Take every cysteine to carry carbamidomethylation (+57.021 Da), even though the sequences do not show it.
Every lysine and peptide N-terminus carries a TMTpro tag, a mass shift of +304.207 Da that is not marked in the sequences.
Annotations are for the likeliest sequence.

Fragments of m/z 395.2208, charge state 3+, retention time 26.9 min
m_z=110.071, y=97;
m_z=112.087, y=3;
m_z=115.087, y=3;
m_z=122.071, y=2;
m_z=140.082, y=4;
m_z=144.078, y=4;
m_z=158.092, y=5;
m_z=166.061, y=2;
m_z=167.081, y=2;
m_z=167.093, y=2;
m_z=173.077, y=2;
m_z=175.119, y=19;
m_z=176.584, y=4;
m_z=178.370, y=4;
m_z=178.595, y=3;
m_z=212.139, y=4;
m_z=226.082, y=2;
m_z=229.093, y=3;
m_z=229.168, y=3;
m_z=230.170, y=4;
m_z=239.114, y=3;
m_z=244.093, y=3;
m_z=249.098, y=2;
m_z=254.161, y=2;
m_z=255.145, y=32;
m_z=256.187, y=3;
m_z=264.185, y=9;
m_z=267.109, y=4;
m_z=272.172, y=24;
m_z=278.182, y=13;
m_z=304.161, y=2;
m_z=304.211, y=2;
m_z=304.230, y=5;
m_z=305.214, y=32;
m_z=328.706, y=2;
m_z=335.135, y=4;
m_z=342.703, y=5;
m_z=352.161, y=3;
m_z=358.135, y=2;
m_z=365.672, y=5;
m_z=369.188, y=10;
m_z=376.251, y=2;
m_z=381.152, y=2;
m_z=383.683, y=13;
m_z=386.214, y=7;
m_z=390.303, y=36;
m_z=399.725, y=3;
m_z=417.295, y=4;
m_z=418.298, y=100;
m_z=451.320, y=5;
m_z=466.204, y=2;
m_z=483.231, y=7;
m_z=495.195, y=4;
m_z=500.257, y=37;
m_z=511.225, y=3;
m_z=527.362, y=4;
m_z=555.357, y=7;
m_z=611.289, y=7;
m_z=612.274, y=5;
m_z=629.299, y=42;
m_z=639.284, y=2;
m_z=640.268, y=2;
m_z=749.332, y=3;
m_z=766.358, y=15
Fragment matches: 110.071 immonium H | 112.087 immonium R-NH3 | 158.092 y1-NH3 | 175.119 y1 | 226.082 internal-EN-H2O | 229.093 internal-NN | 239.114 internal-HE-CO | 244.093 internal-EN | 249.098 internal-HE-H2O | 254.161 y2-H2O | 255.145 y2-NH3 | 267.109 internal-HE | 272.172 y2 | 278.182 b2^2 | 305.214 cleaved tag | 342.703 b3^2 | 358.135 internal-ENN | 369.188 y3-NH3 | 381.152 internal-HEN | 383.683 y6^2 | 386.214 y3 | 390.303 a1 | 399.725 b4^2 | 418.298 b1 | 483.231 y4-NH3 | 495.195 internal-HENN | 500.257 y4 | 527.362 a2 | 555.357 b2 | 611.289 y5-H2O | 612.274 y5-NH3 | 629.299 y5 | 749.332 y6-NH3 | 766.358 y6
Top candidate: LHENNPR [99%]
PTMs: only the fixed ones; Monoisotopic mass: 1182.6430 Da; Precursor mass error: -2.1 ppm; Matched intensity: 85%; Residues whose order the peaks leave open: none

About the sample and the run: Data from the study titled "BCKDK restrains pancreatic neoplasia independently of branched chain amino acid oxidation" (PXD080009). The sample analysed here came from Mus musculus. The sample: material: pancreas tissue; extract: phosphopeptide enrichment (Fe-NTA). The digestion used trypsin. Instrument: Orbitrap Fusion Lumos (fragmentation by HCD).